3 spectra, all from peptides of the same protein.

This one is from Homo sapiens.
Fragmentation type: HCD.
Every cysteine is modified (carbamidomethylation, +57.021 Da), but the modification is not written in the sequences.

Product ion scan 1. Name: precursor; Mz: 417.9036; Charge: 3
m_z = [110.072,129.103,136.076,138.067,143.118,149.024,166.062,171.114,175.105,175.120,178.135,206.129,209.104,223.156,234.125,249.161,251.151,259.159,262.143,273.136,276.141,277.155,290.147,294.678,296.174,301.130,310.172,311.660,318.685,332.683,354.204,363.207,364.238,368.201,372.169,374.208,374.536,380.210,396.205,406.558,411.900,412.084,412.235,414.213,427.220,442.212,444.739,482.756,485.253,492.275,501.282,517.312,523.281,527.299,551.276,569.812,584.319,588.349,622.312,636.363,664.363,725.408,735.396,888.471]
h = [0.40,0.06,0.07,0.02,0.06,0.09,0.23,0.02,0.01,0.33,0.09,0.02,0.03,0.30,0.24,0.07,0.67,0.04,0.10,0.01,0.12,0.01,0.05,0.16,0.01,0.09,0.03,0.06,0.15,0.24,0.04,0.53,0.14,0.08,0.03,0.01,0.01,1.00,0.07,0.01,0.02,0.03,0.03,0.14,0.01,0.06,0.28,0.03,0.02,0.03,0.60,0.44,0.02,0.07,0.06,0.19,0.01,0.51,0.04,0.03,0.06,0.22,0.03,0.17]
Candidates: {"LHIYHAVKDR": 0.99}
Fragment annotation:
Imm-H	110.072
Imm-Y	136.076
internal AV-CO	143.118
internal AV	171.114
y1	175.120
internal HA	209.104
a2	223.156
internal IY-CO	249.161
b2	251.151
y4²⁺	259.159
internal YH-CO	273.136
internal IY	277.155
y2	290.147
y5²⁺	294.678
internal YH	301.130
b5²⁺	332.683
y6-H2O²⁺	354.204
y6²⁺	363.207
b3	364.238
b6²⁺	368.201
internal YHA	372.169
y9³⁺	380.210
parent-H2O³⁺	411.900
internal HIY	414.213
y7²⁺	444.739
internal IYHA	485.253
y8-H2O²⁺	492.275
y8²⁺	501.282
y4	517.312
b4	527.299
internal HIYH	551.276
y9²⁺	569.812
y5	588.349
a5	636.363
b5	664.363
y6	725.408
b6	735.396
y7	888.471

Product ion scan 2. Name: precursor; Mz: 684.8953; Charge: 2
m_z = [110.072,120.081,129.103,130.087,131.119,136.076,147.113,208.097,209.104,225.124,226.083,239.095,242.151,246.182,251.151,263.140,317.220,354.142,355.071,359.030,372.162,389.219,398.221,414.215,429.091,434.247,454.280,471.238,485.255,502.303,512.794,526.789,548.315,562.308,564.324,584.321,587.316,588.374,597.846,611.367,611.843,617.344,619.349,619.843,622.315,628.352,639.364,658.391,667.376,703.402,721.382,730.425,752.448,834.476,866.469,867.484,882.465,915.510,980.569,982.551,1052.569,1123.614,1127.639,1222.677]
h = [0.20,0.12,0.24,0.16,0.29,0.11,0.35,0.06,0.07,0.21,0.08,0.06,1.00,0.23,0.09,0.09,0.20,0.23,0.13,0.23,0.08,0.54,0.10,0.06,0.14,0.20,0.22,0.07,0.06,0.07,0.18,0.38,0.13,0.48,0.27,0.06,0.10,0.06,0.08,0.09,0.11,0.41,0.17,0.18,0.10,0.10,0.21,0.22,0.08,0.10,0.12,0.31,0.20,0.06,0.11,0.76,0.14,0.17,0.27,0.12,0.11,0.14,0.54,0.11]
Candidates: {"LQFLHIYHAVK": 0.99}
Fragment annotation:
Imm-H	110.072
Imm-F	120.081
y1-H2O	129.103
y1-NH3	130.087
Imm-Y	136.076
y1	147.113
internal HA	209.104
b2-NH3	225.124
b2	242.151
y2	246.182
internal LH	251.151
y3	317.220
b3	389.219
internal FLH	398.221
internal HIY	414.215
y7²⁺	434.247
y4	454.280
internal YHAV	471.238
internal IYHA	485.255
b4	502.303
b8²⁺	526.789
b9²⁺	562.308
y9²⁺	564.324
a5	611.367
b10²⁺	611.843
y5	617.344
y10-NH3²⁺	619.843
y10²⁺	628.352
b5	639.364
y6	730.425
b6	752.448
y7	867.484
b7	915.510
y8	980.569
b8	1052.569
b9	1123.614
y9	1127.639
b10	1222.677

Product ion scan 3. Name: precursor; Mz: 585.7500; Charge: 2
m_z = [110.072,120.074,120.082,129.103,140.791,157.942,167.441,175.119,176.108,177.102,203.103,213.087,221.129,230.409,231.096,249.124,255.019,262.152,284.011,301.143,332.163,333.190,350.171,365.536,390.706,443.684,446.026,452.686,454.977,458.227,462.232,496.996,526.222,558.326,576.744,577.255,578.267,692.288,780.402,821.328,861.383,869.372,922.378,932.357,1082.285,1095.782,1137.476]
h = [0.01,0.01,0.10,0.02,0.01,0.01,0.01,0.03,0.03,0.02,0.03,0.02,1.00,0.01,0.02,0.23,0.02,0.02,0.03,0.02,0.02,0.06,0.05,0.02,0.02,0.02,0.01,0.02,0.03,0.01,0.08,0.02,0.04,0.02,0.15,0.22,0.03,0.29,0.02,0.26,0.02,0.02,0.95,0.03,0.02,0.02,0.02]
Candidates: {"TFTEDDEASR": 0.99}
Fragment annotation:
Imm-F	120.082
y1	175.119
internal TE-CO	203.103
internal TE-H2O	213.087
a2	221.129
internal TE	231.096
b2	249.124
y2	262.152
b3-H2O	332.163
y3	333.190
b3	350.171
y8-H2O²⁺	452.686
y4	462.232
y9-H2O²⁺	526.222
parent-H2O²⁺	576.744
y5	577.255
y6	692.288
y7	821.328
y8	922.378

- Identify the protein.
  Glutamate--cysteine ligase catalytic subunit (GCLC, P48506).

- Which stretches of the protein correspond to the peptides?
  LQFLHIYHAVK (28-38), LHIYHAVKDR (31-40), TFTEDDEASR (220-229).

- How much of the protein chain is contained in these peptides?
  Coverage = 23/637 residues = 4%.